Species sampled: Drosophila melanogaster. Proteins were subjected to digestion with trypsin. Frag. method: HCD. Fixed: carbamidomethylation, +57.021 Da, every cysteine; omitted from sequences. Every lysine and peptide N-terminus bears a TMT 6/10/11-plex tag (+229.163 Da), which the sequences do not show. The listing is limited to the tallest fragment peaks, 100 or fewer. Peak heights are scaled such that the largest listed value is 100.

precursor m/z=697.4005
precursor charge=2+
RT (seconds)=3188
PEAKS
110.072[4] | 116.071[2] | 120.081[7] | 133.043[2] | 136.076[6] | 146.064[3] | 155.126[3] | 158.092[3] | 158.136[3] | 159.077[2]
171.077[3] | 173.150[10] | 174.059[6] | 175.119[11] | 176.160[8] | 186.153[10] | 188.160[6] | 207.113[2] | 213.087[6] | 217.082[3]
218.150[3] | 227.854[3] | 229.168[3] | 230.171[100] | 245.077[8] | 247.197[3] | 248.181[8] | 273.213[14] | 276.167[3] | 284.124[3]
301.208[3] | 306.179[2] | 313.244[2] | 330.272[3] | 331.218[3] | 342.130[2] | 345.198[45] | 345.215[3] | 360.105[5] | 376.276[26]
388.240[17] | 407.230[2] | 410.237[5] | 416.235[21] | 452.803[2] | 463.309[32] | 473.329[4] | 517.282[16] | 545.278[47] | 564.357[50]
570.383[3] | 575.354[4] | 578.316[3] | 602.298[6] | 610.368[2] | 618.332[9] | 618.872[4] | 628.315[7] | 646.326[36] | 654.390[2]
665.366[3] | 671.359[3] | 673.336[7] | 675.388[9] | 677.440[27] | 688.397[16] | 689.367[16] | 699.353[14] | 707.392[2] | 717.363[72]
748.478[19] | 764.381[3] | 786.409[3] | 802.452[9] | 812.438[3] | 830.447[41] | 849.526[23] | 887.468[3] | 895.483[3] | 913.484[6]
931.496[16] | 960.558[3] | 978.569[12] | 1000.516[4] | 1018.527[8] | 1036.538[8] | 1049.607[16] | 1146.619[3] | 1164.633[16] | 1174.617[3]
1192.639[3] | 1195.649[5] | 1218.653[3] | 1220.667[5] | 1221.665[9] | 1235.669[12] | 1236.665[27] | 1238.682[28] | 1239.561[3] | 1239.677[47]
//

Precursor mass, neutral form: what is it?
It comes to 1392.786 Da, via (m/z − 1.00728) × 2.

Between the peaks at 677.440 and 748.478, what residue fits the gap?
They sit 71.038 apart, and that matches alanine (A) (residue mass 71.037).

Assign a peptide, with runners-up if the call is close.
DAETAITSK - 0.99

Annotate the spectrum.
m/z 376.276: y1
m/z 463.309: y2
m/z 564.357: y3
m/z 677.440: y4
m/z 748.478: y5
m/z 849.526: y6
m/z 978.569: y7
m/z 1049.607: y8
m/z 345.198: b1
m/z 416.235: b2
m/z 545.278: b3
m/z 646.326: b4
m/z 717.363: b5
m/z 830.447: b6
m/z 931.496: b7
m/z 1018.527: b8
m/z 960.558: y7-H2O
m/z 628.315: b4-H2O
m/z 699.353: b5-H2O
m/z 812.438: b6-H2O
m/z 913.484: b7-H2O
m/z 1000.516: b8-H2O
m/z 388.240: a2
m/z 517.282: a3
m/z 618.332: a4
m/z 689.367: a5
m/z 802.452: a6
m/z 688.397: precursor-H2O²⁺
m/z 230.171: intact tag

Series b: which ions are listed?
b1, b2, b3, b4, b5, b6, b7 and b8.

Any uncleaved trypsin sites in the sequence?
None.

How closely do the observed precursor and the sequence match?
The computed m/z is 697.4006; the error is therefore -0.1 ppm.

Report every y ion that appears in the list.
y1, y2, y3, y4, y5, y6, y7 and y8.